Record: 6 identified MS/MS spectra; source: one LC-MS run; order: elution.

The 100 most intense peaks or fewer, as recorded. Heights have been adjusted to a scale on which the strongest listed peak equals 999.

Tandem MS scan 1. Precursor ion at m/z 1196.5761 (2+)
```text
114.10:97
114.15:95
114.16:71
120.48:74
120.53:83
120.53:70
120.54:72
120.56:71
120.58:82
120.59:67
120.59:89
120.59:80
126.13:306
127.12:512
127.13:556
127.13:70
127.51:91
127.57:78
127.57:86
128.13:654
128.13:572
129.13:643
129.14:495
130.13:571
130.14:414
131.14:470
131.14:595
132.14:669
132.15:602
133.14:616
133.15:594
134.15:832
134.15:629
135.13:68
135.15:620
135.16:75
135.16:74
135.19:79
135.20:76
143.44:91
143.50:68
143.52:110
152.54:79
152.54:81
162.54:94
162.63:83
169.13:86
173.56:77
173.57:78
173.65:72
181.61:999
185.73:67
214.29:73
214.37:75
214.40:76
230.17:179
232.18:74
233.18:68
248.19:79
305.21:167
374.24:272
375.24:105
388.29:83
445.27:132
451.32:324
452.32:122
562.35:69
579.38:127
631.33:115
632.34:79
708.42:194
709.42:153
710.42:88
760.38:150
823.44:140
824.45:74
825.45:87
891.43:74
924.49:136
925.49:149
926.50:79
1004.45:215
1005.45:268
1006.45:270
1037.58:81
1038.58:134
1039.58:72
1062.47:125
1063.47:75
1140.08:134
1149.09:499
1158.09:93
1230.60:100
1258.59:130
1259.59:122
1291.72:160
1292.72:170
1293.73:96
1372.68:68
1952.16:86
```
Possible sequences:
1. [+304.2071]-S[+79.9663]AGEEEDGPVLTDEQK[+304.2071] [secure, 99%]
Labelled peaks:
126.13 reporter ion
127.12 reporter ion
127.13 reporter ion
127.13 reporter ion
128.13 reporter ion
128.13 reporter ion
129.13 reporter ion
129.14 reporter ion
130.13 reporter ion
130.14 reporter ion
131.14 reporter ion
131.14 reporter ion
132.14 reporter ion
132.15 reporter ion
133.14 reporter ion
133.15 reporter ion
134.15 reporter ion
134.15 reporter ion
135.15 reporter ion
135.16 reporter ion
135.16 reporter ion
305.21 intact tag
445.27 b2-H3PO4
451.32 y1
452.32 y1 isotope
562.35 y2-NH3
579.38 y2
631.33 b4-H3PO4
632.34 b4-H3PO4 isotope
708.42 y3
709.42 y3 isotope
710.42 y3 2nd isotope
760.38 b5-H3PO4
823.44 y4
824.45 y4 isotope
924.49 y5
925.49 y5 isotope
926.50 y5 2nd isotope
1004.45 b7-H3PO4
1005.45 b7-H3PO4 isotope
1006.45 b7-H3PO4 2nd isotope
1037.58 y6

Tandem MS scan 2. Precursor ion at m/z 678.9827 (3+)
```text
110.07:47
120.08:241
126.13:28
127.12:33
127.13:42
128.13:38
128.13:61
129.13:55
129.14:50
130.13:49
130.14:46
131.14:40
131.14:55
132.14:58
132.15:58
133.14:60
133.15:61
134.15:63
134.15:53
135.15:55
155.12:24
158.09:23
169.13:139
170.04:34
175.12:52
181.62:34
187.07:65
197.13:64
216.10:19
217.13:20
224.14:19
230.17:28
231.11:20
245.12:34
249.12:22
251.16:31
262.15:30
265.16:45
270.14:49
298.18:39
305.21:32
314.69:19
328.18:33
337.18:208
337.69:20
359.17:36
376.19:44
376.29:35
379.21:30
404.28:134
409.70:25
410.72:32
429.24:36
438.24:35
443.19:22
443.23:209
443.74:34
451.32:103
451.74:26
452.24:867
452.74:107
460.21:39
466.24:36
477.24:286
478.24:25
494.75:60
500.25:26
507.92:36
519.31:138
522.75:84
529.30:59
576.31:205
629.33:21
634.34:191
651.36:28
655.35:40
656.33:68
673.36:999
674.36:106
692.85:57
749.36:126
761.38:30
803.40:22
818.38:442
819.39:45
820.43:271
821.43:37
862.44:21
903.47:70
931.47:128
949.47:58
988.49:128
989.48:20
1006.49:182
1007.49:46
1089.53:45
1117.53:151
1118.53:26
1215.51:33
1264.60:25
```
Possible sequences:
1. [+304.2071]-VDDDS[+79.9663]LGEFPVTNSR [secure, 99%]
Labelled peaks:
120.08 immonium F
126.13 reporter ion
127.12 reporter ion
127.13 reporter ion
128.13 reporter ion
128.13 reporter ion
129.13 reporter ion
129.14 reporter ion
130.13 reporter ion
130.14 reporter ion
131.14 reporter ion
131.14 reporter ion
132.14 reporter ion
132.15 reporter ion
133.14 reporter ion
133.15 reporter ion
134.15 reporter ion
134.15 reporter ion
135.15 reporter ion
158.09 y1-NH3
169.13 internal-PV-CO
175.12 y1
187.07 internal-GE
197.13 internal-PV
216.10 internal-TN
245.12 y2-NH3
262.15 y2
298.18 internal-PVT
305.21 intact tag
328.18 y6-H2O++
337.18 y6++
337.69 y6++ isotope
359.17 y3-NH3
376.19 y3
376.29 a1
404.28 b1
410.72 y7++
460.21 y4-NH3
466.24 y8-H2O++
477.24 y4
478.24 y4 isotope
494.75 y9-H2O++
519.31 b2
576.31 y5
634.34 b3
655.35 y6-H2O
656.33 y6-NH3
673.36 y6
674.36 y6 isotope
749.36 b4
803.40 y7-NH3
818.38 b5-H3PO4
819.39 b5-H3PO4 isotope
820.43 y7
821.43 y7 isotope
931.47 b6-H3PO4
949.47 y8
988.49 b7-H3PO4
1006.49 y9
1007.49 y9 isotope
1117.53 b8-H3PO4
1118.53 b8-H3PO4 isotope
1215.51 b8
1264.60 b9-H3PO4

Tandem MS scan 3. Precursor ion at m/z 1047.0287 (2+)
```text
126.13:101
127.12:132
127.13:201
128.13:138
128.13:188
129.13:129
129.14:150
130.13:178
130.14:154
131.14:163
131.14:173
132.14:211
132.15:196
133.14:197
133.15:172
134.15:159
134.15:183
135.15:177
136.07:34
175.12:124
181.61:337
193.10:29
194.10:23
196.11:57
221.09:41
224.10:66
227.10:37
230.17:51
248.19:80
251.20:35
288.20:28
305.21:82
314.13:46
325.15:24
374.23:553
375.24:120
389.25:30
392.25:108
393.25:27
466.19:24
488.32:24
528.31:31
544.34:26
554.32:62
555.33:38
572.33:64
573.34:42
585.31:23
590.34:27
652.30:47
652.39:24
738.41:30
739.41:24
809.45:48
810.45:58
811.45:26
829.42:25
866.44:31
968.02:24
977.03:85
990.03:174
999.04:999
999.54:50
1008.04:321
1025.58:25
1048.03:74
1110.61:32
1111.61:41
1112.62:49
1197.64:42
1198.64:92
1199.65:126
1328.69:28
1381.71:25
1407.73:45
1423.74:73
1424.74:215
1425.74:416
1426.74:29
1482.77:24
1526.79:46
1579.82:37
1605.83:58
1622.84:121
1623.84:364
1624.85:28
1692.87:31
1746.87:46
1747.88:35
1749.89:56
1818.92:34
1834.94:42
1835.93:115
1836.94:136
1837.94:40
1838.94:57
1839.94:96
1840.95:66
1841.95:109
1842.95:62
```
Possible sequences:
1. [+304.2071]-S[+79.9663]PTPESSTIASYVTLR [probable, 90%]
Labelled peaks:
126.13 reporter ion
127.12 reporter ion
127.13 reporter ion
128.13 reporter ion
128.13 reporter ion
129.13 reporter ion
129.14 reporter ion
130.13 reporter ion
130.14 reporter ion
131.14 reporter ion
131.14 reporter ion
132.14 reporter ion
132.15 reporter ion
133.14 reporter ion
133.15 reporter ion
134.15 reporter ion
134.15 reporter ion
135.15 reporter ion
136.07 immonium Y
175.12 y1
288.20 y2
305.21 intact tag
389.25 y3
488.32 y4
572.33 b3-H3PO4
573.34 b3-H3PO4 isotope
652.30 b3-H2O
738.41 y6
739.41 y6 isotope
809.45 y7
1110.61 y10
1111.61 y10 isotope
1112.62 y10 2nd isotope
1197.64 y11
1423.74 y13

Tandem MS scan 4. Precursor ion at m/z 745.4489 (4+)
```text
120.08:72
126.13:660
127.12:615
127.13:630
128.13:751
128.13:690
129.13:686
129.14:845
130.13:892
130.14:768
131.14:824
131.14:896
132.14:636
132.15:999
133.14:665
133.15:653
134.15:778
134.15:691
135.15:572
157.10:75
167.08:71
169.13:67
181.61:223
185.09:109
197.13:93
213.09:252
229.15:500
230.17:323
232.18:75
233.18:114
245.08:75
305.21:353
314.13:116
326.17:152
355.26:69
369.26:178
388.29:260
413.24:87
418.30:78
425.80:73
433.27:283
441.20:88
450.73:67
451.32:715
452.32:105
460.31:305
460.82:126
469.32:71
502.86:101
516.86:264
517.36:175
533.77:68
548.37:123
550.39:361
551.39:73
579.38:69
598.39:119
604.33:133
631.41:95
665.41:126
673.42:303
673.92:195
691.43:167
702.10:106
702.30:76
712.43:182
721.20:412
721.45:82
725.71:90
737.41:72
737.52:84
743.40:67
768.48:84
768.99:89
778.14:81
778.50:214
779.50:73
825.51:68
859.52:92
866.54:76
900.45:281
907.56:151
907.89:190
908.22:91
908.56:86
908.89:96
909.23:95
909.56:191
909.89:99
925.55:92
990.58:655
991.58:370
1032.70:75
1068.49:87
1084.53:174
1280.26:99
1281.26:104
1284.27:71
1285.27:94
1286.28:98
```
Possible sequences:
1. [+304.2071]-K[+304.2071]LS[+79.9663]LPTDLK[+304.2071]PDLDVK[+304.2071] [secure, 99%]
Labelled peaks:
126.13 reporter ion
127.12 reporter ion
127.13 reporter ion
128.13 reporter ion
128.13 reporter ion
129.13 reporter ion
129.14 reporter ion
130.13 reporter ion
130.14 reporter ion
131.14 reporter ion
131.14 reporter ion
132.14 reporter ion
132.15 reporter ion
133.14 reporter ion
133.15 reporter ion
134.15 reporter ion
134.15 reporter ion
135.15 reporter ion
305.21 intact tag
314.13 internal-PTD
326.17 internal-PDL
369.26 b1++
425.80 b2++
441.20 internal-PDLD
451.32 y1
452.32 y1 isotope
460.31 b3-H3PO4++
460.82 b3-H3PO4++ isotope
516.86 b4-H3PO4++
517.36 b4-H3PO4++ isotope
550.39 y2
551.39 y2 isotope
665.41 y3
673.42 b7-H3PO4++
673.92 b7-H3PO4++ isotope
737.52 b1
768.48 y8++
768.99 y8++ isotope
778.50 y4
779.50 y4 isotope
859.52 internal-PTDLK[+304.2071]
990.58 y6
991.58 y6 isotope
1032.70 b4-H3PO4

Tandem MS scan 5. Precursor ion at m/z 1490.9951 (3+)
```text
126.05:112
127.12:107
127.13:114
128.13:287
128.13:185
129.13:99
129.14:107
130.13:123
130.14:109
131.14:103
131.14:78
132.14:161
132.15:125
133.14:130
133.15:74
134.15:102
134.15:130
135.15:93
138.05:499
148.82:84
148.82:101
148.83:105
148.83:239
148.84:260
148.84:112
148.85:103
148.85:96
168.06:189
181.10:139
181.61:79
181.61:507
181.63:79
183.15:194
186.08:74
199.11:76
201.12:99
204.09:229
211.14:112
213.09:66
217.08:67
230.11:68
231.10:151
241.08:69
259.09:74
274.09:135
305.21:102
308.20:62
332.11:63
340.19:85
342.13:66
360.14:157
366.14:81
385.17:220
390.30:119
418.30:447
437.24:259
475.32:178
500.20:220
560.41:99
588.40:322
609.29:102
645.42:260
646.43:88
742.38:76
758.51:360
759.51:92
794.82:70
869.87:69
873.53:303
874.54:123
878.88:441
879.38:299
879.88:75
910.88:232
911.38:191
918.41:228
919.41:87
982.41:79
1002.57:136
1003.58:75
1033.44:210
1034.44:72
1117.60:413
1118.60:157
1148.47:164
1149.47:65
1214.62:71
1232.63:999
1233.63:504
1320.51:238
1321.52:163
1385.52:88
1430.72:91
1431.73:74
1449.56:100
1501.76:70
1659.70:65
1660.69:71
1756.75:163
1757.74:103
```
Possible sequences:
1. [+304.2071]-LGLGIDEDDPTADDTSAAVTEEMPPLEGDDDTSRM[+15.9949]EEVD [probable, 90%]
Labelled peaks:
127.12 reporter ion
127.13 reporter ion
128.13 reporter ion
128.13 reporter ion
129.13 reporter ion
129.14 reporter ion
130.13 reporter ion
130.14 reporter ion
131.14 reporter ion
131.14 reporter ion
132.14 reporter ion
132.15 reporter ion
133.14 reporter ion
133.15 reporter ion
134.15 reporter ion
134.15 reporter ion
135.15 reporter ion
230.11 internal-SAA
305.21 intact tag
308.20 internal-PPL
332.11 internal-DDT
340.19 internal-PLE
342.13 internal-TEE-H2O
360.14 internal-TEE
385.17 internal-DPTA
390.30 a1
418.30 b1
437.24 internal-PPLE
475.32 b2
500.20 internal-PTADD
560.41 a3
588.40 b3
609.29 internal-PPLEGD
645.42 b4
646.43 b4 isotope
758.51 b5
759.51 b5 isotope
873.53 b6
874.54 b6 isotope
878.88 y16-CH4SO++
879.38 y16-CH4SO++ isotope
879.88 y16-CH4SO++ 2nd isotope
910.88 y16++
911.38 y16++ isotope
918.41 y8-CH4SO
919.41 y8-CH4SO isotope
982.41 y8
1002.57 b7
1003.58 b7 isotope
1033.44 y9-CH4SO
1034.44 y9-CH4SO isotope
1117.60 b8
1118.60 b8 isotope
1148.47 y10-CH4SO
1149.47 y10-CH4SO isotope
1214.62 b9-H2O
1232.63 b9
1233.63 b9 isotope
1320.51 y12-CH4SO
1321.52 y12-CH4SO isotope
1430.72 b11
1431.73 b11 isotope
1449.56 y13-CH4SO
1501.76 b12
1659.70 y15-CH4SO
1660.69 y15-CH4SO isotope
1756.75 y16-CH4SO
1757.74 y16-CH4SO isotope

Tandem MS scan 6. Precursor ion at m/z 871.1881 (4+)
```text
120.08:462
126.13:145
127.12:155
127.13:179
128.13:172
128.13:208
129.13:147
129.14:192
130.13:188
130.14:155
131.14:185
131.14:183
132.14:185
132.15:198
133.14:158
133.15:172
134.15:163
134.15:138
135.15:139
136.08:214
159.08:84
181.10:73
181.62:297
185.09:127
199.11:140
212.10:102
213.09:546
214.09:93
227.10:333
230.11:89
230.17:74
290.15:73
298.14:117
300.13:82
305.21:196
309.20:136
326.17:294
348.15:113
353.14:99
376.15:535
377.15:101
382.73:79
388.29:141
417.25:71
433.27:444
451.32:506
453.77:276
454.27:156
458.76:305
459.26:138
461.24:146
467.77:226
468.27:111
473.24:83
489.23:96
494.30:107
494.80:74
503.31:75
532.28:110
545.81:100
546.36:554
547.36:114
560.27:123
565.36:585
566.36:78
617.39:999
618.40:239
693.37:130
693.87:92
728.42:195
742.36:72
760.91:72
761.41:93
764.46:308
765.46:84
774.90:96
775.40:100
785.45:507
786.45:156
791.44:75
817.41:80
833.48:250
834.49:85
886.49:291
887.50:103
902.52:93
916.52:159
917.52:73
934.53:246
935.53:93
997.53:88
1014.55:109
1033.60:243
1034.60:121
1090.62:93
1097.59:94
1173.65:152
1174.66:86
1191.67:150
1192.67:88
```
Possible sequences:
1. [+304.2071]-QLAFS[+79.9663]TVGTPDYIAPEVFM[+15.9949]QTGYNK[+304.2071] [secure, 98%]
Labelled peaks:
120.08 immonium F
126.13 reporter ion
127.12 reporter ion
127.13 reporter ion
128.13 reporter ion
128.13 reporter ion
129.13 reporter ion
129.14 reporter ion
130.13 reporter ion
130.14 reporter ion
131.14 reporter ion
131.14 reporter ion
132.14 reporter ion
132.15 reporter ion
133.14 reporter ion
133.15 reporter ion
134.15 reporter ion
134.15 reporter ion
135.15 reporter ion
136.08 immonium Y
159.08 internal-GT
181.10 internal-TP-H2O
185.09 internal-PD-CO
199.11 internal-TP
212.10 internal-QT-H2O
213.09 internal-PD
227.10 internal-PE
230.11 internal-QT
298.14 internal-APE
305.21 intact tag
326.17 internal-PEV
376.15 internal-PDY
377.15 internal-PDY isotope
433.27 b1
451.32 y1
473.24 internal-PEVF
489.23 internal-PDYI
546.36 b2
547.36 b2 isotope
560.27 internal-PDYIA
565.36 y2
566.36 y2 isotope
617.39 b3
618.40 b3 isotope
728.42 y3
764.46 b4
765.46 b4 isotope
785.45 y4
786.45 y4 isotope
817.41 y11++
833.48 b5-H3PO4
834.49 b5-H3PO4 isotope
886.49 y5
887.50 y5 isotope
934.53 b6-H3PO4
935.53 b6-H3PO4 isotope
997.53 y6-NH3
1014.55 y6
1033.60 b7-H3PO4
1034.60 b7-H3PO4 isotope
1090.62 b8-H3PO4
1097.59 y7-CH4SO
1191.67 b9-H3PO4
1192.67 b9-H3PO4 isotope

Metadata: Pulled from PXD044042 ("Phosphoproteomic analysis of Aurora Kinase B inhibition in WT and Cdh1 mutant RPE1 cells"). The specimen is from Homo sapiens. The study asks how inhibition of Aurora kinase B with barasertib changes protein phosphorylation in wild-type and Cdh1 mutant RPE1 cells. Conditions were multiplexed with TMT16 labelling, and phosphopeptides were enriched and analysed; both runs hold the pooled labelled mix. Sample details: strain: RPE1; material: cells; tmt mix: wild type and Cdh1 mutant, barasertib and untreated. Proteolytic enzyme: trypsin. The instrument was Orbitrap Eclipse, and the fragmentation method was HCD.